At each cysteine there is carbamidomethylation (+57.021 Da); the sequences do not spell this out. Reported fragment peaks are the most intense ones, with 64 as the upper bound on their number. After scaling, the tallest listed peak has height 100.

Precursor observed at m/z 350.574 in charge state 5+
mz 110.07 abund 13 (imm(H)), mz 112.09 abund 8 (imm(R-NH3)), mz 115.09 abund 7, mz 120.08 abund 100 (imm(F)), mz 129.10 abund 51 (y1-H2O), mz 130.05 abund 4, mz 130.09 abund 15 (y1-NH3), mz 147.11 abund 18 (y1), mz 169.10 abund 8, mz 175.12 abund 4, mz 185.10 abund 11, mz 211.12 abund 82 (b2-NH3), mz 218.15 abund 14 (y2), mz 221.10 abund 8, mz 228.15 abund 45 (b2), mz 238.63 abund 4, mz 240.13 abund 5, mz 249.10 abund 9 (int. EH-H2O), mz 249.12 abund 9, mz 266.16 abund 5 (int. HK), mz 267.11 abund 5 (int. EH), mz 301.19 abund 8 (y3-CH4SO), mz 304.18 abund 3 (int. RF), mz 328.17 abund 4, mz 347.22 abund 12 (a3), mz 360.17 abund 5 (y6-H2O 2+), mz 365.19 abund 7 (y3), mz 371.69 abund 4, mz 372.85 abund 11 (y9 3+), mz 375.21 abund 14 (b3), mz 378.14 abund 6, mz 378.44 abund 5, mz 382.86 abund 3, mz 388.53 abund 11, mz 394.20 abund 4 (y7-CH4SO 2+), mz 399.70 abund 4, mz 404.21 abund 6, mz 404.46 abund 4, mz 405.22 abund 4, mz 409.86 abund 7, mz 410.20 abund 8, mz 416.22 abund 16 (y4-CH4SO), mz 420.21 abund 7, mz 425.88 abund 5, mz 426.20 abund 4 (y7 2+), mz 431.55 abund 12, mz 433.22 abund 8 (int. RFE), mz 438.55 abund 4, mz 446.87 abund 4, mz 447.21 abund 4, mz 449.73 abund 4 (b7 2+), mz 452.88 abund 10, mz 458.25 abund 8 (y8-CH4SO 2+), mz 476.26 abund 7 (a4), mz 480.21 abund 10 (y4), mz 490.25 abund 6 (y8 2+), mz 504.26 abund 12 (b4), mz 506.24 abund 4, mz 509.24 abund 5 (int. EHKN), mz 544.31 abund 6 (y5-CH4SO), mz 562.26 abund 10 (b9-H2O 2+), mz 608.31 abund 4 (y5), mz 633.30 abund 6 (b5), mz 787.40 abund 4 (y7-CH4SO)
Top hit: ARFEEHKNEKDM[+15.9949]AK
ID confidence: 99%
PTMs: oxidation on M12
Molecular formula: C73H117N23O25S
Calculated monoisotopic mass: 1747.8312 Da
Bond coverage: 11 of 13
Protein: NADH dehydrogenase [ubiquinone] 1 beta subcomplex subunit 9 (NDUFB9, Q9Y6M9)
Protein positions: 46-59
Protein's organism: Homo sapiens
Measured neutral mass: 1747.834 Da
Residues whose order the peaks leave open: A1-R2, N8-E9

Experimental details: This sample is of Homo sapiens origin. Conditions of this sample: clinical group: histologically normal; time: adult; material: natural killer cells; extract: SDS-PAGE gel protein fractionation; method: gel fractionation, LTQ Orbitrap Elite; fraction: 20. Proteins were subjected to digestion with trypsin. The experiment used HCD for fragmentation.